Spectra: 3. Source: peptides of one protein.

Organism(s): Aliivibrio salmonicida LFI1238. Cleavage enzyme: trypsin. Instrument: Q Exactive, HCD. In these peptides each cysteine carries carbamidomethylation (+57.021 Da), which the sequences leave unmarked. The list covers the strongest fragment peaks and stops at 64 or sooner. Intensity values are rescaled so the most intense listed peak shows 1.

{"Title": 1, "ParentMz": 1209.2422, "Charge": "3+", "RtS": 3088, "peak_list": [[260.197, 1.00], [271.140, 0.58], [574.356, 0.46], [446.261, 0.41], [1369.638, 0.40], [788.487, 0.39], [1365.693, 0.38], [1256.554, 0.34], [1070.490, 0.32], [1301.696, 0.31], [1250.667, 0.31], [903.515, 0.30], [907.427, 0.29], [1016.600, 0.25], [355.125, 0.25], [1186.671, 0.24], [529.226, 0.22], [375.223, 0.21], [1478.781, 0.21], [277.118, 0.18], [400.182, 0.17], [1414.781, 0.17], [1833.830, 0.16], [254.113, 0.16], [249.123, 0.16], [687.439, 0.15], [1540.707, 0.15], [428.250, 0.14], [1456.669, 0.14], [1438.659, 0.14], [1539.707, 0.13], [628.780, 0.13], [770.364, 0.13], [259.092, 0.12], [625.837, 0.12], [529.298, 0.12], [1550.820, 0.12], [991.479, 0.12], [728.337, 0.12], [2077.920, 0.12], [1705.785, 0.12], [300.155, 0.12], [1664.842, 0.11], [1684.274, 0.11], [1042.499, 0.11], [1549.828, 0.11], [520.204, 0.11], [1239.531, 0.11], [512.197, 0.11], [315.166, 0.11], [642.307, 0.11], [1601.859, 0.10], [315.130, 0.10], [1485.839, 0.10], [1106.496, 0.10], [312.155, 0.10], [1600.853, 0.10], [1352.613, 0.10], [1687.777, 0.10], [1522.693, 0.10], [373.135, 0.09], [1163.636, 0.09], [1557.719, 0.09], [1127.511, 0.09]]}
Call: NGVEEIQHYGELSTFEQDALDSM[Oxidation]LDTLKADIK (confidence 0.99)
Fragment ions:
249.123	int(TF)
254.113	b_3-17
259.092	int(EE)
260.197	y_2
271.140	b_3
277.118	int(FE)
300.155	int(GEL)
315.130	int(QDA)
315.166	int(KAD)
355.125	int(EQD-18)
373.135	int(EQD)
375.223	y_3
400.182	b_4
428.250	y_4-18
446.261	y_4
512.197	b_5-17
520.204	int(FEQD)
529.226	b_5
574.356	y_5
625.837	y_11^2
628.780	b_11^2
642.307	b_6
687.439	y_6
770.364	b_7
788.487	y_7
903.515	y_8
907.427	b_8
1016.600	y_9
1042.499	a_9
1070.490	b_9
1127.511	b_10
1163.636	y_10
1186.671	y_11-64
1239.531	b_11-17
1250.667	y_11
1256.554	b_11
1301.696	y_12-64
1352.613	b_12-17
1365.693	y_12
1369.638	b_12
1414.781	y_13-64
1438.659	b_13-18
1456.669	b_13
1478.781	y_13
1539.707	b_14-18
1540.707	b_14-18 isotope
1557.719	b_14
1600.853	y_15-64
1601.859	y_15-64 isotope
1664.842	y_15
1833.830	b_16

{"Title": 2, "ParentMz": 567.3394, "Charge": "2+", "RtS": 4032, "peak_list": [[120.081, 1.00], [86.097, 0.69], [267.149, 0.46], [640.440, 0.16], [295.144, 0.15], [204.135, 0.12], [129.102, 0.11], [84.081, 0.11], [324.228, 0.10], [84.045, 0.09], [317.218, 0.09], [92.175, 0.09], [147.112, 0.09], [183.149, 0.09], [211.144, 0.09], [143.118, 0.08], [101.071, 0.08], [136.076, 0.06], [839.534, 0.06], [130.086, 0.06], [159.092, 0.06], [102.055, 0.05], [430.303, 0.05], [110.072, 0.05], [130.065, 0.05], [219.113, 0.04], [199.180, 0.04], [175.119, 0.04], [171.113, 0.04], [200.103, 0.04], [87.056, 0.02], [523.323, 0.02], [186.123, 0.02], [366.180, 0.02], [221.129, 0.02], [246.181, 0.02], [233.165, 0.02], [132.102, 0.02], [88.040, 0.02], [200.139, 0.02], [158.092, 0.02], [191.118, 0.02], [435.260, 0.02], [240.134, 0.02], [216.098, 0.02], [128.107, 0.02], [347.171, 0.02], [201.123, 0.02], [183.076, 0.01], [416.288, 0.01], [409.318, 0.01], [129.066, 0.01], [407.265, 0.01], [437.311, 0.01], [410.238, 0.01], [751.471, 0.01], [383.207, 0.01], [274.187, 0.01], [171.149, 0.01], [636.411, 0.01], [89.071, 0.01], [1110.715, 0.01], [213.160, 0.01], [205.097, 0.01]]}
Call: FFAQPILLGK (confidence 0.99)
Fragment ions:
84.045	Q-17 immonium
84.081	K-17 immonium
86.097	L/I immonium
101.071	Q immonium
120.081	F immonium
129.102	y_1-18
130.086	y_1-17
143.118	int(LG-28)
147.112	y_1
171.113	int(LG)
183.149	int(PI-28)
186.123	y_2-18
191.118	int(FA-28)
200.103	int(AQ)
204.135	y_2
211.144	int(PI)
219.113	int(FA)
267.149	a_2
295.144	b_2
317.218	y_3
324.228	int(PIL)
347.171	int(FAQ)
366.180	b_3
410.238	int(AQPI)
430.303	y_4
437.311	int(PILL)
640.440	y_6
751.471	y_7-17
839.534	y_8

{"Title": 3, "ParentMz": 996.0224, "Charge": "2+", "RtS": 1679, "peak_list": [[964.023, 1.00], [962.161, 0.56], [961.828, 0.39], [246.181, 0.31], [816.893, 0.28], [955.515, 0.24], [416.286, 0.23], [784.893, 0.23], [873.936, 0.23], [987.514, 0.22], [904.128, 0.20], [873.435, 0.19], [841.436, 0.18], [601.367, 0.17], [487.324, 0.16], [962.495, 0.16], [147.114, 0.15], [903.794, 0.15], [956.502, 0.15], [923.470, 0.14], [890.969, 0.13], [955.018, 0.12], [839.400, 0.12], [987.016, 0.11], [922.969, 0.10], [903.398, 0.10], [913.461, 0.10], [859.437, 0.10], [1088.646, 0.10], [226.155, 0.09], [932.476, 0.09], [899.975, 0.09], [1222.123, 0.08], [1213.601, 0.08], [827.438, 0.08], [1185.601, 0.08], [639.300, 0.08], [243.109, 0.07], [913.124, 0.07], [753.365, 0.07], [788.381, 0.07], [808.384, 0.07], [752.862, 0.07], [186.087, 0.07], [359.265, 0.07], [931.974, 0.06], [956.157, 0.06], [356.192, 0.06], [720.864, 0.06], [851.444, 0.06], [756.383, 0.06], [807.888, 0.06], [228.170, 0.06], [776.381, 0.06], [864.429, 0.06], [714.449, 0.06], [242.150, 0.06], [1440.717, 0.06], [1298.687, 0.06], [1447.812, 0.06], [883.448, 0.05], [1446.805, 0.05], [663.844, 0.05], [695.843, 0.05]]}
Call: KPGM[Oxidation]DRSDLFNINAGIVK (confidence 0.99)
Fragment ions:
147.114	y_1
226.155	b_2
228.170	y_2-18
242.150	int(AGI)
243.109	int(NAG)
246.181	y_2
356.192	int(INAG)
359.265	y_3
416.286	y_4
487.324	y_5
601.367	y_6
639.300	b_11^2
695.843	b_12^2
714.449	y_7
752.862	b_13^2
753.365	b_13^2 isotope
807.888	b_15-18^2
808.384	b_15-17^2
816.893	b_15^2
839.400	b_8-64
851.444	y_16-64^2
864.429	b_16-18^2
873.435	b_16^2
873.936	b_16^2 isotope
883.448	y_16^2
899.975	y_17-64^2
903.398	b_8
922.969	b_17^2
923.470	b_17^2 isotope
931.974	y_17^2
932.476	y_17^2 isotope
964.023	parent-64^2
987.016	parent-18^2
987.514	parent-17^2
1088.646	y_10
1213.601	b_11-64
1440.717	b_13-64
1446.805	y_13
1447.812	y_13 isotope

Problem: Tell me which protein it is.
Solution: Malate dehydrogenase (mdh, B6EL39).

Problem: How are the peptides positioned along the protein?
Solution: KPGMDRSDLFNINAGIVK (82-99), FFAQPILLGK (263-272), NGVEEIQHYGELSTFEQDALDSMLDTLKADIK (273-304).

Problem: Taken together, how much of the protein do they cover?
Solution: 19% coverage, from 60 of 311 residues.